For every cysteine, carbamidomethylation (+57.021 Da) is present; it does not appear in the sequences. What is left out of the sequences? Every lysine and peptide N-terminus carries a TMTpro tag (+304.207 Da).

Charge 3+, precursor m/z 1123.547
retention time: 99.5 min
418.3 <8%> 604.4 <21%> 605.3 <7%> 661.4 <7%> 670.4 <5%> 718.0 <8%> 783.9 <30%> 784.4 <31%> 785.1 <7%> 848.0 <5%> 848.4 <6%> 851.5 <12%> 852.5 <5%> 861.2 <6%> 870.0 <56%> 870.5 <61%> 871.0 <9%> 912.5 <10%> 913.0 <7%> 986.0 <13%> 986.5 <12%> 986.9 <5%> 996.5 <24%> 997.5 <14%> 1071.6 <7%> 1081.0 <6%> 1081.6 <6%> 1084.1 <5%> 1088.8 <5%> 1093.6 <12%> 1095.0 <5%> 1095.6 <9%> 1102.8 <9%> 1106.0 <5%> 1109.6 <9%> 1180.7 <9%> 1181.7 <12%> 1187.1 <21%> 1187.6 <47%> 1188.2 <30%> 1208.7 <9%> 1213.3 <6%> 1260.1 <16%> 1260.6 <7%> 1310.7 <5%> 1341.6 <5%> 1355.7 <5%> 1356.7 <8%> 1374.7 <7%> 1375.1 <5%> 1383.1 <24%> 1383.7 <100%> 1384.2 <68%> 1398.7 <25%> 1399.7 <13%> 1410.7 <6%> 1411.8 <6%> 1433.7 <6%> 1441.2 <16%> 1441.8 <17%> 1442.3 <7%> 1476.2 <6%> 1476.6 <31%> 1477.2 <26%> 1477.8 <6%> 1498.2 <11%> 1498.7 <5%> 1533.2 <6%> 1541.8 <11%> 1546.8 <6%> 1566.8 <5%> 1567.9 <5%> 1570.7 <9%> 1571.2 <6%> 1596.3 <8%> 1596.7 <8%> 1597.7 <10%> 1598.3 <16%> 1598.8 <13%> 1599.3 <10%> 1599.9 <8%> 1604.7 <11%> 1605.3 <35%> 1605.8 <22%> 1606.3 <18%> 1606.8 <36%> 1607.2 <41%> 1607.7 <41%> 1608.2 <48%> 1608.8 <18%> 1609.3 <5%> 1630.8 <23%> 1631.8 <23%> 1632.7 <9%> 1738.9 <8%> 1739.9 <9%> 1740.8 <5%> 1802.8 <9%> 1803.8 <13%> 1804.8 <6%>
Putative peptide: LADGGYDLVFCDGDRTESLEYLAESLR
Confidence: firm
Modifications: only the fixed ones; Formula: C140[13C]7H227N35[15N]2O51S; Explained intensity: 32%; Protein's organism: Streptomyces formicae
Fragment ions: 418.3 is b1+ | 604.4 is b3+ | 605.3 is b3+ iso1 | 661.4 is b4+ | 670.4 is y6-H2O+ | 783.9 is y13++ | 851.5 is y7+ | 852.5 is y7+ iso1 | 870.0 is y15++ | 996.5 is b7+ | 997.5 is b7+ iso1 | 1081.0 is y18++ | 1093.6 is y9+ | 1095.0 is b17++ | 1109.6 is b8+ | 1180.7 is y10+ | 1187.6 is y20++ | 1208.7 is b9+ | 1260.1 is b20++ | 1355.7 is b10+ | 1383.1 is y24++ | 1410.7 is y12+ | 1411.8 is y12+ iso1 | 1476.6 is y26++ | 1498.2 is b24++ | 1566.8 is y13+ | 1567.9 is y13+ iso1 | 1597.7 is b26++ | 1630.8 is b12+ | 1631.8 is b12+ iso1 | 1738.9 is y15+ | 1739.9 is y15+ iso1 | 1802.8 is b14+

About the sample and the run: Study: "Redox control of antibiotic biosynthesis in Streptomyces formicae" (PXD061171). Sample origin: Streptomyces formicae. Experimental condition: material: whole-cell biomass; medium: SFM agar; time: 5 days growth. Cleavage enzyme: trypsin. Instrument: Orbitrap Eclipse, CID. MS2 resolution: low (0.5 m/z tolerance).